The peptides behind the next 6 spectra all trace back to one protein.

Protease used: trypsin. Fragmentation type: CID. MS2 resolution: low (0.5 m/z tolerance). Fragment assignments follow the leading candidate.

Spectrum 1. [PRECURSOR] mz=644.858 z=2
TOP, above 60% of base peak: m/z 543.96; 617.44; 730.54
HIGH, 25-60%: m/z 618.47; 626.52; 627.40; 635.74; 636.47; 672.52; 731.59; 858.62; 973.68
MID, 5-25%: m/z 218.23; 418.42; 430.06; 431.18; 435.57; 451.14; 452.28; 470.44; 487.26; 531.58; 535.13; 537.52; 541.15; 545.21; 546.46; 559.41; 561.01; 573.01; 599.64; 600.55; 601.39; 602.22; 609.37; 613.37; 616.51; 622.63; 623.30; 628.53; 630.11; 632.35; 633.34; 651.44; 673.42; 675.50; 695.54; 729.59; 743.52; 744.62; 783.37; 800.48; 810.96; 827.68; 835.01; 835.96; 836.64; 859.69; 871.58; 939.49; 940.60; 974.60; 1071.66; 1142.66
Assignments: 218.23 (y2+) | 418.42 (y4+) | 546.46 (y5+) | 617.44 (y6+) | 730.54 (y7+) | 858.62 (y8+) | 430.06 (y8++) | 973.68 (y9+) | 543.96 (y10++) | 601.39 (y11++) | 431.18 (b4+) | 559.41 (b5+) | 672.52 (b6+) | 743.52 (b7+) | 871.58 (b8+) | 1071.66 (b10+) | 1142.66 (b11+) | 940.60 (b9-H2O+) | 635.74 (precursor-H2O++) | 618.47 (y6+ 13C) | 673.42 (b6+ 13C) | 731.59 (y7+ 13C) | 859.69 (y8+ 13C) | 974.60 (y9+ 13C)
ID: SDIDKIAQSLAK
Match confidence: very high

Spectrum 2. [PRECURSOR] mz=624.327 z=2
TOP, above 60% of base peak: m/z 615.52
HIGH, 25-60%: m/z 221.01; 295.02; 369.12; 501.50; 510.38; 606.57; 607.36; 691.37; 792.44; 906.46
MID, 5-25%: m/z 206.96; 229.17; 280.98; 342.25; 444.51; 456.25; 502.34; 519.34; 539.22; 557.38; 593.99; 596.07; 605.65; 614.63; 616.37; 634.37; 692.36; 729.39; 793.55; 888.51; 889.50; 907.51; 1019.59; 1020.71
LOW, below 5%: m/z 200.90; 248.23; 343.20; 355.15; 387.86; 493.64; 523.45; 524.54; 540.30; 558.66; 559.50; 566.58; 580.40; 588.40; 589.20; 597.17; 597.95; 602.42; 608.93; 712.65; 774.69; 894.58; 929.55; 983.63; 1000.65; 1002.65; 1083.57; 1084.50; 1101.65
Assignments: 248.23 (y2+) | 519.34 (y5+) | 634.37 (y6+) | 691.37 (y7+) | 792.44 (y8+) | 906.46 (y9+) | 1019.59 (y10+) | 510.38 (y10++) | 229.17 (b2+) | 342.25 (b3+) | 456.25 (b4+) | 557.38 (b5+) | 729.39 (b7+) | 929.55 (b9+) | 1000.65 (b10+) | 1101.65 (b11+) | 888.51 (y9-H2O+) | 889.50 (y9-NH3+) | 539.22 (b5-H2O+) | 1083.57 (b11-H2O+) | 1084.50 (b11-NH3+) | 615.52 (precursor-H2O++) | 692.36 (y7+ 13C) | 793.55 (y8+ 13C) | 907.51 (y9+ 13C) | 1020.71 (y10+ 13C)
ID: LDINTGDSLATK
Match confidence: very high

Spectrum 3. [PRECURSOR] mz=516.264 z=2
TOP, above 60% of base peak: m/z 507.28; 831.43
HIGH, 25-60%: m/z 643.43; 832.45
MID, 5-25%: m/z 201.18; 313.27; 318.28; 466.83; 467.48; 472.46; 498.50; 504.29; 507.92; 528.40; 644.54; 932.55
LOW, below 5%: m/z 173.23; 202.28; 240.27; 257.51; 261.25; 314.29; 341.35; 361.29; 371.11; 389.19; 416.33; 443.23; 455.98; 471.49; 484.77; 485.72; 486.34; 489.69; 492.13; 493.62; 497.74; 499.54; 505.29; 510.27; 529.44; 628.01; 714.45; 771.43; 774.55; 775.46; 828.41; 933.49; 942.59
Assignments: 261.25 (y3+) | 318.28 (y4+) | 528.40 (y6+) | 643.43 (y7+) | 774.55 (y8+) | 831.43 (y9+) | 416.33 (y9++) | 932.55 (y10+) | 466.83 (y10++) | 201.18 (b2+) | 389.19 (b4+) | 504.29 (b5+) | 714.45 (b7+) | 771.43 (b8+) | 828.41 (b9+) | 313.27 (y7-H2O++) | 240.27 (b3-H2O+) | 486.34 (b5-H2O+) | 173.23 (a2+) | 361.29 (a4+) | 507.28 (precursor-H2O++) | 505.29 (b5+ 13C) | 529.44 (y6+ 13C) | 644.54 (y7+ 13C) | 775.46 (y8+ 13C) | 832.45 (y9+ 13C) | 933.49 (y10+ 13C)
ID: VTGMDPIGGGK
Match confidence: very high

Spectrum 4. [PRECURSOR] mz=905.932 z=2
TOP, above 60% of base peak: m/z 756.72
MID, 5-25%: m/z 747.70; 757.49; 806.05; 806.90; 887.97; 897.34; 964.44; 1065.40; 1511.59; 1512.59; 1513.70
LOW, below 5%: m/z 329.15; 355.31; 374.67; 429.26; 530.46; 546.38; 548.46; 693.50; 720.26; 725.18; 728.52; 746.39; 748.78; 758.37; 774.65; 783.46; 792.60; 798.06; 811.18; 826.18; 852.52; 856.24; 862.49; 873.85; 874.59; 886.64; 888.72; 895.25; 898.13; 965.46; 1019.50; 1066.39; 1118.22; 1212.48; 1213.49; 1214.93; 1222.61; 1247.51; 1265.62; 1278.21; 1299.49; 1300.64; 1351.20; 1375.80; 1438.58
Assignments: 693.50 (y6+) | 792.60 (y7+) | 964.44 (y9+) | 1065.40 (y10+) | 1212.48 (y11+) | 1511.59 (y14+) | 756.72 (y14++) | 806.05 (y15++) | 746.39 (b7+) | 1019.50 (b10+) | 1265.62 (b12+) | 965.46 (y9+ 13C) | 1066.39 (y10+ 13C) | 1213.49 (y11+ 13C) | 1512.59 (y14+ 13C)
ID: VTVPDSFTGDVM[+15.9949]GDLNK
Match confidence: very high

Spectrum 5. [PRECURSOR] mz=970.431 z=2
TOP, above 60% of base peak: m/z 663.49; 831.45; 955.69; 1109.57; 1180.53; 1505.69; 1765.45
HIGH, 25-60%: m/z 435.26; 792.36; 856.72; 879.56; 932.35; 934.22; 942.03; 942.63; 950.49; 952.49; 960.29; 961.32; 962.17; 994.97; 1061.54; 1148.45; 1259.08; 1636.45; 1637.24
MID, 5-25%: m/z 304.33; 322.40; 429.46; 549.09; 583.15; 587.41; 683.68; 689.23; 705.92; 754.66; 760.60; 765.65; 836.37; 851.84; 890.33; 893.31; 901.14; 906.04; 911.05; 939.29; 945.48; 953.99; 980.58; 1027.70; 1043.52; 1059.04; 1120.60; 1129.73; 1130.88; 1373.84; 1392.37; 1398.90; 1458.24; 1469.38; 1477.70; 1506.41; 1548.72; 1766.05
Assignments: 304.33 (y2+) | 435.26 (y3+) | 663.49 (y5+) | 792.36 (y6+) | 879.56 (y7+) | 980.58 (y8+) | 1109.57 (y9+) | 1180.53 (y10+) | 760.60 (b7+) | 831.45 (b8+) | 960.29 (b9+) | 1061.54 (b10+) | 1148.45 (b11+) | 1392.37 (b13+) | 1505.69 (b14+) | 1043.52 (b10-H2O+) | 1477.70 (a14+) | 961.32 (precursor-H2O++)
ID: DTLMEAVAETSEDLMER
Match confidence: very high

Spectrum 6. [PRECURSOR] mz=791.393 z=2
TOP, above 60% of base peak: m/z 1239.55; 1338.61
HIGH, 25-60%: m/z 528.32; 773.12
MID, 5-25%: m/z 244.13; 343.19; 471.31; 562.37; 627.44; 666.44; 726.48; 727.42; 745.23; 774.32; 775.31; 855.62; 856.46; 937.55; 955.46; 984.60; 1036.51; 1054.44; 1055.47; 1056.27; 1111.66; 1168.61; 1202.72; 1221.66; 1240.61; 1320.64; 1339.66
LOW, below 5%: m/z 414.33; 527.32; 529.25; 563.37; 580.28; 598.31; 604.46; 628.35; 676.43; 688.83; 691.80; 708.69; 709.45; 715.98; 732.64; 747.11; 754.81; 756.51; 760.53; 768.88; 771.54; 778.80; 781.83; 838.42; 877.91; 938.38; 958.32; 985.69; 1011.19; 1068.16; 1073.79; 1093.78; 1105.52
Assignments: 244.13 (y2+) | 343.19 (y3+) | 414.33 (y4+) | 471.31 (y5+) | 528.32 (y6+) | 627.44 (y7+) | 726.48 (y8+) | 855.62 (y9+) | 984.60 (y10+) | 1202.72 (y12+) | 666.44 (y13++) | 527.32 (b4+) | 598.31 (b5+) | 955.46 (b8+) | 1054.44 (b9+) | 1111.66 (b10+) | 1168.61 (b11+) | 1239.55 (b12+) | 1338.61 (b13+) | 580.28 (b5-H2O+) | 937.55 (b8-H2O+) | 1036.51 (b9-H2O+) | 1221.66 (b12-H2O+) | 1320.64 (b13-H2O+) | 529.25 (y6+ 13C) | 628.35 (y7+ 13C) | 938.38 (b8-H2O+ 13C) | 985.69 (y10+ 13C) | 1240.61 (b12+ 13C) | 1339.66 (b13+ 13C)
ID: SYEFAEEVVGGAVPK
Match confidence: very high

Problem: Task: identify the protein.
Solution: Elongation factor G (SAMN02745229_02341, A0A1M5ZJ88, Butyrivibrio fibrisolvens).

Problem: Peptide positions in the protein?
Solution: DTLMEAVAETSEDLMER (208-224), LDINTGDSLATK (374-385), SDIDKIAQSLAK (411-422), SYEFAEEVVGGAVPK (515-529), VTVPDSFTGDVMGDLNK (603-619), VTGMDPIGGGK (624-634).

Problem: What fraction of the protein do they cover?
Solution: Of 697 residues, they cover 84 (12%).